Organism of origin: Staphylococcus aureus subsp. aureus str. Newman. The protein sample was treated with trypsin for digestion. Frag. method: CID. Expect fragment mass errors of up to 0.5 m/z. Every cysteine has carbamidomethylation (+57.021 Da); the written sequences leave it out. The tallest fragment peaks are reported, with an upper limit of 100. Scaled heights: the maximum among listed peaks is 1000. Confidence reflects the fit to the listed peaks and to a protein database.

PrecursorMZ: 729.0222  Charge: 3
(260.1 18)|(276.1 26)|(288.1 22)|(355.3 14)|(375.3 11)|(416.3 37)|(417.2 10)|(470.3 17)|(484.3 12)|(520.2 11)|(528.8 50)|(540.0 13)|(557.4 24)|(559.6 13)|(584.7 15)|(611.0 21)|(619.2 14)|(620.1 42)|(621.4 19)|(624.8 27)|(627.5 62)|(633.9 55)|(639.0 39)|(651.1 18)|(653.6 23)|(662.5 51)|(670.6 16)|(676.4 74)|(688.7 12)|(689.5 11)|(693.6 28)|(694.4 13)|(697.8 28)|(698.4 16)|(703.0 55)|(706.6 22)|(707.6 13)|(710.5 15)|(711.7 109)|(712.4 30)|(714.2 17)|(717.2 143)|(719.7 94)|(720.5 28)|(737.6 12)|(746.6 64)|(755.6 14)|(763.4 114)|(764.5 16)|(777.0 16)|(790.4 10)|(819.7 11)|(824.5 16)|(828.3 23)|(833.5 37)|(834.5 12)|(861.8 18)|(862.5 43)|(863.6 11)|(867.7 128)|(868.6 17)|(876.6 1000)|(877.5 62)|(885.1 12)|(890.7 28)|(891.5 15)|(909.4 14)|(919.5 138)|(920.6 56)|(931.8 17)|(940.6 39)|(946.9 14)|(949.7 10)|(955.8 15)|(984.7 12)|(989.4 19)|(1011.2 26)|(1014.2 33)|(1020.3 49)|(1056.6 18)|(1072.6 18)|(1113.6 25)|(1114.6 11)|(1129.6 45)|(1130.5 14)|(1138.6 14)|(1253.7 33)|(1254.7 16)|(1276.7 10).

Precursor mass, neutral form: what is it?
2184.045 Da = 3 × (m/z − 1.00728).

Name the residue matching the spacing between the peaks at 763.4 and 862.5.
The residue matching the gap of 99.1 is valine (V), residue mass 99.1.

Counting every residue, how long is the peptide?
22 residues in total.

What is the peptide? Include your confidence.
GTFKPYGSAYGHGVSGVNMGAK [99%]

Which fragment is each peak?
288.1: b3-H2O, 416.3: b4-H2O, 417.2: b4-H2O 13C, 528.8: y11^2+, 557.4: y12^2+, 633.9: b12^2+, 639.0: y13^2+, 662.5: b13^2+, 703.0: b14-H2O^2+, 711.7: b14^2+, 763.4: y8, 764.5: y8 13C, 833.5: b17^2+, 862.5: y9, 863.6: y9 13C, 867.7: y18-H2O^2+, 876.6: y18^2+, 890.7: b18^2+, 919.5: y10, 920.6: y10 13C, 940.6: y19^2+, 1014.2: y20^2+, 1113.6: y12, 1114.6: y12 13C, 1129.6: b11, 1130.5: b11 13C

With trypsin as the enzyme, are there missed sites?
No site was missed.

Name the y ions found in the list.
y8, y9, y10, y11, y12, y13, y18, y19 and y20.

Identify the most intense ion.
The peak at m/z 876.6 is assigned to y18^2+, which represents the last 18 residues (PYGSAYGHGVSGVNMGAK), charge 2+.